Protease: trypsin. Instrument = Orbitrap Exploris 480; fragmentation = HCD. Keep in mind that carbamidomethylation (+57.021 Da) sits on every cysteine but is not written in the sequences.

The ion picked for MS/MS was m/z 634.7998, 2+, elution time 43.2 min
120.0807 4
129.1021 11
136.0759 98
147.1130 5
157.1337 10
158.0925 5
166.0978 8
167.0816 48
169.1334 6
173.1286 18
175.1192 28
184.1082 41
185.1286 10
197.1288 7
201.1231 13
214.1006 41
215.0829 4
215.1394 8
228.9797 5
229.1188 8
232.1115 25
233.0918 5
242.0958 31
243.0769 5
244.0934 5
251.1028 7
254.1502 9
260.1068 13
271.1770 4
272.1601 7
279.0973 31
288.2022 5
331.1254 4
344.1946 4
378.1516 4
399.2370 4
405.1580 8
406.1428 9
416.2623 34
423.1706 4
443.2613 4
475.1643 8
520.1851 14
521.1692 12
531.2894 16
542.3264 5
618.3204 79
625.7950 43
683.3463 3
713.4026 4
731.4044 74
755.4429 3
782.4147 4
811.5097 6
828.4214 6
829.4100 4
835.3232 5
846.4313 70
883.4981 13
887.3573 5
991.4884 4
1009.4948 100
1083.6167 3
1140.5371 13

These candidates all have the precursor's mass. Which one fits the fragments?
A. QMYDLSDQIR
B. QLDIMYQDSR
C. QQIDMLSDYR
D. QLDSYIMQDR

A, which is QMYDLSDQIR. Ion matches (b and y): 11 for A, 2 for B, 2 for C and 2 for D.

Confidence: very strong, 99%
Marked peaks: [(175.1192, "y_1+"), (288.2022, "y_2+"), (416.2623, "y_3+"), (531.2894, "y_4+"), (618.3204, "y_5+"), (731.4044, "y_6+"), (846.4313, "y_7+"), (1009.4948, "y_8+"), (1140.5371, "y_9+"), (260.1068, "b_2+"), (423.1706, "b_3+"), (158.0925, "y_1-NH3+"), (271.1770, "y_2-NH3+"), (399.2370, "y_3-NH3+"), (828.4214, "y_7-H2O+"), (829.4100, "y_7-NH3+"), (991.4884, "y_8-H2O+"), (242.0958, "b_2-H2O+"), (243.0769, "b_2-NH3+"), (405.1580, "b_3-H2O+"), (406.1428, "b_3-NH3+"), (520.1851, "b_4-H2O+"), (521.1692, "b_4-NH3+"), (835.3232, "b_7-H2O+"), (232.1115, "a_2+"), (625.7950, "precursor-H2O++"), (173.1286, "int(LS-CO)"), (201.1231, "int(LS)"), (229.1188, "int(DL)"), (244.0934, "int(DQ)"), (251.1028, "int(YD-CO)"), (279.0973, "int(YD)"), (331.1254, "int(SDQ)"), (136.0759, "imm(Y)")]